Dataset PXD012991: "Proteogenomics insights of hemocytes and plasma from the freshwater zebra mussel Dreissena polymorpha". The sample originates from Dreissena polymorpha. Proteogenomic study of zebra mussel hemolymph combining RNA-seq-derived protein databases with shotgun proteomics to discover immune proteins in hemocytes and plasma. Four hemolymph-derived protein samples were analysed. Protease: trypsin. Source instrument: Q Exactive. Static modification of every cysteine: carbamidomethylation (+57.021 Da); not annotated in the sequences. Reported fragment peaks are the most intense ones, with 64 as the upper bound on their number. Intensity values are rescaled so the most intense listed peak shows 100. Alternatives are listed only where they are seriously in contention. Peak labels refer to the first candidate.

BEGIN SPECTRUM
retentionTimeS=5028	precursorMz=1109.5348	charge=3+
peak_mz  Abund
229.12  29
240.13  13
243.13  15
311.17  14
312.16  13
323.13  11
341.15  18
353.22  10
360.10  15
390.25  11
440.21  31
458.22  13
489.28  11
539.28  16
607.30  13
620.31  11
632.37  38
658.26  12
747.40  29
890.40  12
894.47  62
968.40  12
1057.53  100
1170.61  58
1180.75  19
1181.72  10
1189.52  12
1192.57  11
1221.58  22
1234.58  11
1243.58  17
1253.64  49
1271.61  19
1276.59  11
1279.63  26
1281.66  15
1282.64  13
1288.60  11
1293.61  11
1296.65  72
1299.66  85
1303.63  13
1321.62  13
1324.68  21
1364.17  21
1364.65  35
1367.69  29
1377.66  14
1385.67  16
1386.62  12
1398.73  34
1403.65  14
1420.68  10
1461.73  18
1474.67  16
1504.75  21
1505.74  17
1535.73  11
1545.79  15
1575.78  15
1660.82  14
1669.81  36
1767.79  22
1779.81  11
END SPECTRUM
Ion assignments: nothing assigned
Plausible peptides: unknown
Observed mass: 3325.583 Da